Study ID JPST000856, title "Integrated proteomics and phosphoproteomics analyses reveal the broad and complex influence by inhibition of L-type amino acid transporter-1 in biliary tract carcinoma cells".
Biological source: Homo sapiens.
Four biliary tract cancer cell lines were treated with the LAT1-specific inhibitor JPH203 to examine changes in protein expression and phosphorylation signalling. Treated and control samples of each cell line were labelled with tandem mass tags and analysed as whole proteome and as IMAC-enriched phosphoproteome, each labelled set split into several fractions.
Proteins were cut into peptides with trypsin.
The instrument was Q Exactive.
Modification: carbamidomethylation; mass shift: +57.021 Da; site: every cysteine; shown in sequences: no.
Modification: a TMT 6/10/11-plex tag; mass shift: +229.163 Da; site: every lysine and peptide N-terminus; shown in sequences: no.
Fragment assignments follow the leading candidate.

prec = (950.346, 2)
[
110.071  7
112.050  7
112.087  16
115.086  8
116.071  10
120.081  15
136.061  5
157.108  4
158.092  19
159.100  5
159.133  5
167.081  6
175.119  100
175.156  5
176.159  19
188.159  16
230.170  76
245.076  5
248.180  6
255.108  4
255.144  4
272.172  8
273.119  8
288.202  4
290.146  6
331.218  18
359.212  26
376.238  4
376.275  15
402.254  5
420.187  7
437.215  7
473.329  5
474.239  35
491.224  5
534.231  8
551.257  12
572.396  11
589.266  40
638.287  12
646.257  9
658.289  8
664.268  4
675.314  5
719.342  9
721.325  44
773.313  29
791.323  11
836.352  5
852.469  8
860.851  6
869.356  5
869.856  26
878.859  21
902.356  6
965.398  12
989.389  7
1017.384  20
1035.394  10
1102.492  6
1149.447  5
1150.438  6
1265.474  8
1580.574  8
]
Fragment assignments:
175.119 → y1
290.146 → y2
437.215 → y3
551.257 → y4
638.287 → y5
359.212 → b1
474.239 → b2
589.266 → b3
157.108 → y1-H2O
158.092 → y1-NH3
273.119 → y2-NH3
420.187 → y3-NH3
534.231 → y4-NH3
721.325 → y6-CH4SO
836.352 → y7-CH4SO
965.398 → y8-CH4SO
658.289 → b4-H3PO4
773.313 → b5-H3PO4
902.356 → b6-H3PO4
1017.384 → b7-H3PO4
331.218 → a1
245.076 → int(DE)
112.087 → R-NH3 immonium
120.081 → F immonium
230.170 → cleaved tag
Proposed sequence: EDDS(+79.97)DEDM(+15.99)SNFDR
Certainty: tentative
Next best: EDDSDEDM(+15.99)S(+79.97)NFDR [tentative]
Measured neutral mass: 1898.677 Da